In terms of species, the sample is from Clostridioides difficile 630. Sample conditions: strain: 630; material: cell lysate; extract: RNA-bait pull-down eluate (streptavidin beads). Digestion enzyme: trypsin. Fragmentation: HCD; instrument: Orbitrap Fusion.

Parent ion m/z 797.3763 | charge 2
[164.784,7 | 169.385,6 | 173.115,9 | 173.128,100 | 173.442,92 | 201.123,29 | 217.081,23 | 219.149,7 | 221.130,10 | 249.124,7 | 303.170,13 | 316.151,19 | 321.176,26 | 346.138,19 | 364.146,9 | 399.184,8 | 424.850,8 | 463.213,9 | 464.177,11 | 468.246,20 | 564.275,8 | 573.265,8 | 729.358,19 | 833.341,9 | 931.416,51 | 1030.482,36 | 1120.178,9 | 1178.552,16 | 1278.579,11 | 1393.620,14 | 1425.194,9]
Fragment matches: y3 = 321.176 | y4 = 468.246 | y6 = 729.358 | y8 = 931.416 | y9 = 1030.482 | y12 = 1393.620 | b2 = 201.123 | b3 = 316.151 | y3-H2O = 303.170 | b4-H2O = 399.184 | a2 = 173.128 | int. DT = 217.081 | int. TF-CO = 221.130 | int. TF = 249.124 | int. SDNF = 464.177
Putative peptide: SIDTFVSDNFFSSK (near certain, 99%)
PTMs: none | Molecular formula: C72H104N16O25 | Calculated mass: 1592.7359 Da | Intensity explained: 62% | Bond coverage: 7 of 13 | Precursor neutral mass: 1592.738 Da | Order taken from the database: S1-I2, T4-F5, S7-D8, N9-F10, S12-K14